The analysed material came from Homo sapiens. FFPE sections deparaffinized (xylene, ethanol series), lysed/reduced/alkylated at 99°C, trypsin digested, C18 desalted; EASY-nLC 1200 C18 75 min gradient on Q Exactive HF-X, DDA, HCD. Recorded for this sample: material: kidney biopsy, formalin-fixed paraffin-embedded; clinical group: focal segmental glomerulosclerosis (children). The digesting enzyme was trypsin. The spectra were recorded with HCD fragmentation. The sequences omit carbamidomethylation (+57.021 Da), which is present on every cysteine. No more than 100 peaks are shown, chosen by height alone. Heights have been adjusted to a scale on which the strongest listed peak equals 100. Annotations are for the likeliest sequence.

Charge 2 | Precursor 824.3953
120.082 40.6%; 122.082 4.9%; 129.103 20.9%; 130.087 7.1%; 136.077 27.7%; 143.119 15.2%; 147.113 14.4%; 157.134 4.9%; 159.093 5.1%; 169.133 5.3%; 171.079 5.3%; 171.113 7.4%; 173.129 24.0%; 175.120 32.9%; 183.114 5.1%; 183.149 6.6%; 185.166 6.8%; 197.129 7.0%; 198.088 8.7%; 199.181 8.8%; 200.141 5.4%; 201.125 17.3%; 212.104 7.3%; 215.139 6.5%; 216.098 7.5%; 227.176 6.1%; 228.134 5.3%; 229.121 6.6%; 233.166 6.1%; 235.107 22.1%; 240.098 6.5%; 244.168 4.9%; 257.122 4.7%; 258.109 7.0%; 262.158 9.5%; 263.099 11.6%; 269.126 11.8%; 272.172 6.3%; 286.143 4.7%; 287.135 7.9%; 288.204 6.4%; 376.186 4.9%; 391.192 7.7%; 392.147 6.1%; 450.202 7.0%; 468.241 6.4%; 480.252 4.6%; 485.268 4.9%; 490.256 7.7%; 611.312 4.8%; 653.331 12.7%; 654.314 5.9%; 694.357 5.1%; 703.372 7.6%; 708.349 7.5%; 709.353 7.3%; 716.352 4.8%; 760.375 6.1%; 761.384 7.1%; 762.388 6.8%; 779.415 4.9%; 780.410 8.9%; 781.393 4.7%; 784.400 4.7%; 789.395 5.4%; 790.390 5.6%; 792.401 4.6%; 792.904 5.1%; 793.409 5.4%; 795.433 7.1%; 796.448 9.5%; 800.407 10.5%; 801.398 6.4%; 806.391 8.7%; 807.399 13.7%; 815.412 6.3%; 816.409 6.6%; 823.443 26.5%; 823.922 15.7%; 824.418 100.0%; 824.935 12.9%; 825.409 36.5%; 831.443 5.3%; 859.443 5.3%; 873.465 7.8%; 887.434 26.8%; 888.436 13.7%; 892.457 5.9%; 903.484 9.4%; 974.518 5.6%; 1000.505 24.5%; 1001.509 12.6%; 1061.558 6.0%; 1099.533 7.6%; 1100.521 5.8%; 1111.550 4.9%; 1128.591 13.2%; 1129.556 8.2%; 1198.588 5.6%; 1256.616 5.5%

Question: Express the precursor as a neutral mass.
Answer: The neutral mass is 1646.776 Da, from (m/z − 1.00728) × 2.

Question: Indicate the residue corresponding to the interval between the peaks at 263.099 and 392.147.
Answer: Here the gap is 129.048, a match for glutamate (E) with its residue mass of 129.043.

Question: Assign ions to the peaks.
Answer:
mz,ion
120.082,imm F
136.077,imm Y
175.120,y1
235.107,a2
263.099,b2
391.192,y3
392.147,b3
490.256,y4
653.331,y5
800.407,y6
887.434,y7
888.436,y7 M+1
1000.505,y8
1001.509,y8 M+1
1111.550,y9-17
1256.616,y10

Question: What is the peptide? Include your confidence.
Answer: DFEQQLSFYVESR
Probability: 0.99

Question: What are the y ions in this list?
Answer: y1, y3, y4, y5, y6, y7, y8 and y10.

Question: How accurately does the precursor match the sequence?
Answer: The computed m/z is 824.3861; the error is therefore +11.2 ppm.